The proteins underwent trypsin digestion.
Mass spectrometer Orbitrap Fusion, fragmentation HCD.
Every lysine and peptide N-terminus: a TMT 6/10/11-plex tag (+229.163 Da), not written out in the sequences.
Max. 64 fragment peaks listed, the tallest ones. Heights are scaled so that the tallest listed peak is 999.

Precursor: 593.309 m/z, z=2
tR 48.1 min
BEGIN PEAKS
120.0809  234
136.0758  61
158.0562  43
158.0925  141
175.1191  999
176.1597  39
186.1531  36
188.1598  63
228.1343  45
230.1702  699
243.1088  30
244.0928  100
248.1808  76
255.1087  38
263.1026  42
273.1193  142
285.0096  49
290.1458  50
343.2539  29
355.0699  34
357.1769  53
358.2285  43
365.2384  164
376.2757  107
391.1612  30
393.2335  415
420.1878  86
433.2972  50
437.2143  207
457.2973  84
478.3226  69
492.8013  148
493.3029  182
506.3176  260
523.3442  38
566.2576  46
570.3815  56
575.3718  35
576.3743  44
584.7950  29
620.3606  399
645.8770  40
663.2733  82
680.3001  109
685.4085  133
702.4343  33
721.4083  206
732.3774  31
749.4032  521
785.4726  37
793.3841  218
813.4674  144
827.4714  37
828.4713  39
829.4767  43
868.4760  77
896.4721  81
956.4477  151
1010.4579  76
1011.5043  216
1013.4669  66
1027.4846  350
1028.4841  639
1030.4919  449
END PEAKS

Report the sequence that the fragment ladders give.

Precursor at m/z 593.309 and 2+, hence neutral mass 1184.603 Da.

y-ion ladder, read starting at the C-terminus, from H2O plus a proton (19.018):
y1 175.1191: +156.1013 = R
y2 290.1458: +115.0267 = D
y3 437.2143: +147.0685 = F
y4 566.2576: +129.0433 = E
y5 680.3001: +114.0425 = N
y6 793.3841: +113.0840 = L/I
Last y ion to MH+: 392.23 = Y with the terminal +229.16

b ions: N-terminus first, starting mass one proton (1.007):
b1 393.2335: +392.2262 = Y with the terminal +229.16
b2 506.3176: +113.0841 = L/I
b3 620.3606: +114.0430 = N
b4 749.4032: +129.0426 = E
b5 896.4721: +147.0689 = F
b6 1011.5043: +115.0322 = D
Delta mass, final b ion to full peptide (MH+ minus water): 156.10 = R

The match is YLNEFDR (calculated mass 1184.603 Da). Telling L from I takes more than these masses.

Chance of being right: 0.99
Fragment matches: 120.0809 imm. F | 136.0758 imm. Y | 158.0925 y1-NH3 | 175.1191 y1 | 228.1343 LN internal | 230.1702 whole tag | 244.0928 NE internal | 263.1026 FD internal | 273.1193 y2-NH3 | 290.1458 y2 | 357.1769 LNE internal | 365.2384 a1 | 391.1612 NEF internal | 393.2335 b1 | 420.1878 y3-NH3 | 437.2143 y3 | 478.3226 a2 | 506.3176 b2 | 566.2576 y4 | 584.7950 prec-NH3++ | 620.3606 b3 | 663.2733 y5-NH3 | 680.3001 y5 | 721.4083 a4 | 732.3774 b4-NH3 | 749.4032 b4 | 793.3841 y6 | 868.4760 a5 | 896.4721 b5 | 1011.5043 b6